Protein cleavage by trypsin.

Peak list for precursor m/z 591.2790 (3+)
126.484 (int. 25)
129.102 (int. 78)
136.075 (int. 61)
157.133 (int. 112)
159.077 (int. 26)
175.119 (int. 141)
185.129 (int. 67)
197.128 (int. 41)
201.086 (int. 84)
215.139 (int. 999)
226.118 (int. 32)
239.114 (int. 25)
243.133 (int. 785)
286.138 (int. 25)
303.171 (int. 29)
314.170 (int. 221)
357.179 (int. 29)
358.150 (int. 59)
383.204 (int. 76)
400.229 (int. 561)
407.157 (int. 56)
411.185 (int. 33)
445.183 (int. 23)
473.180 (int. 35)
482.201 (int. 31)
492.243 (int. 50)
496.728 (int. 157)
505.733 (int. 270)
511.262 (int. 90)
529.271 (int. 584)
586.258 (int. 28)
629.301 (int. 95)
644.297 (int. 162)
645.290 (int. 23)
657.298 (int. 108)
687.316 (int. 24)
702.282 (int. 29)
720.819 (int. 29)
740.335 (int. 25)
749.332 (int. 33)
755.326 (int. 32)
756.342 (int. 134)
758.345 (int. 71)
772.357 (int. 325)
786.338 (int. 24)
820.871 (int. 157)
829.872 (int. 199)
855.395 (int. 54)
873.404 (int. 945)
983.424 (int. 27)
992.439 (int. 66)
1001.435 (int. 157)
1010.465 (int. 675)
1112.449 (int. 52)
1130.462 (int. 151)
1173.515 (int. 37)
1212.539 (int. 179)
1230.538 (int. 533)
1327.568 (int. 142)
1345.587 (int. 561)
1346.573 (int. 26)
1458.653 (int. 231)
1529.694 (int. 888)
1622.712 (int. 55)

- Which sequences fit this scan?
  IEALDGYHTQDEPQR
Confidence: 0.99

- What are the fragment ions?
  215.139 a2
873.404 y7
1529.694 y13
243.133 b2
1010.465 y8
529.271 y4
400.229 y3
1230.538 y10
772.357 y6
505.733 y8++
1458.653 y12
314.170 b3
829.872 y14++
1212.539 y10-H2O
644.297 y5
496.728 y8-H2O++
820.871 y14-H2O++
1327.568 y11-H2O
175.119 y1
756.342 y13-H2O++
157.133 int. AL-CO
511.262 y4-H2O
201.086 int. EA
383.204 y3-NH3
185.129 int. AL
136.075 imm. Y
358.150 int. GYH
855.395 y7-H2O
1173.515 y9
473.180 int. DGYH
755.326 y6-NH3
226.118 int. PQ
482.201 int. HTQD
720.819 y12-H2O++
357.179 int. ALDG
286.138 int. LDG
239.114 int. HT

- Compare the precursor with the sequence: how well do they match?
  Compared with the calculated m/z (591.2797), the error amounts to -1.2 ppm.